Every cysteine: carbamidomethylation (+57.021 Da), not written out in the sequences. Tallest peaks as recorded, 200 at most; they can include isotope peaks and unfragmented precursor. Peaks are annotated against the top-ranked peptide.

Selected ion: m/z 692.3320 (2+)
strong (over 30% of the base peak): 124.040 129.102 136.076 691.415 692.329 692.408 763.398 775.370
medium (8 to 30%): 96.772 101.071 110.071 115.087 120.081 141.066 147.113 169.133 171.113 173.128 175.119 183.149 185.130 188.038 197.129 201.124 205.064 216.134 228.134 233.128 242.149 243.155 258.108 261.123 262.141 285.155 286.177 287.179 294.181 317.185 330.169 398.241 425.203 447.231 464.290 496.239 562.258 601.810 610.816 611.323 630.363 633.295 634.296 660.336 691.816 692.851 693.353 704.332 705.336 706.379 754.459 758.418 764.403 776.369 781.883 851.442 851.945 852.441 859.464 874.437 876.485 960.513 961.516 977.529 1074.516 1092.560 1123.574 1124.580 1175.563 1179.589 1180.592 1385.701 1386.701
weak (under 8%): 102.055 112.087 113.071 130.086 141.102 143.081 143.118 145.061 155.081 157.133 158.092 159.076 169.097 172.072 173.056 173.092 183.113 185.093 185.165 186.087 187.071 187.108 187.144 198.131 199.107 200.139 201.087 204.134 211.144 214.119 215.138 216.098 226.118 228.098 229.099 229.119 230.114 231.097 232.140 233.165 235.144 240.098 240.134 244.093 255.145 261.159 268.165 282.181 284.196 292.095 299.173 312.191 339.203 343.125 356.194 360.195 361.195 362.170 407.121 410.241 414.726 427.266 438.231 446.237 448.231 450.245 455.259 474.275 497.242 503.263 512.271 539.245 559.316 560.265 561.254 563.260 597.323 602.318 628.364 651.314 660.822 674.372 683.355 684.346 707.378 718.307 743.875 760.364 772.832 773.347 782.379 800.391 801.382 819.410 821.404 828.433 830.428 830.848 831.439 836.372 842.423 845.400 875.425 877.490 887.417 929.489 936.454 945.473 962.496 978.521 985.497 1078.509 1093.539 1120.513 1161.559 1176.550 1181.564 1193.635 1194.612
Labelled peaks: y1-H2O = 129.10; y1-NH3 = 130.09; immonium Y = 136.08; b2-CH4SO = 141.07; y1 = 147.11; b2 = 205.06; b3-CH4SO = 228.10; y2 = 262.14; internal LGP = 268.17; internal PLA = 282.18; b3 = 292.10; internal GPLA = 339.20; b4-CH4SO = 343.13; b4 = 407.12; y3 = 425.20; y4 = 496.24; y4 isotope = 497.24; precursor++ = 692.33; y6 = 706.38; y6 isotope = 707.38; y7 = 763.40; y7 isotope = 764.40; y8 = 876.49; y8 isotope = 877.49; y9 = 977.53; y10 = 1092.56; y11 = 1179.59; y11 isotope = 1180.59
Likeliest peptide: GM[Oxidation]SDTLGPLAYDK
Confidence: very high
Mods: oxidation on M2; Formula: C59H94N14O22S; Theoretical neutral mass: 1382.6388 Da; Bonds covered: 10 of 12; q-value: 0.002; Observed mass: 1382.649 Da; Order not fixed by the main ion series: G1-M2, P8-L9

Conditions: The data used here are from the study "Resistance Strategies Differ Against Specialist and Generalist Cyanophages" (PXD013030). The sample: organism: Synechococcus; treatment: cyanophage infection. Enzyme: trypsin. Instrument used: Q Exactive. Fragmentation used: HCD.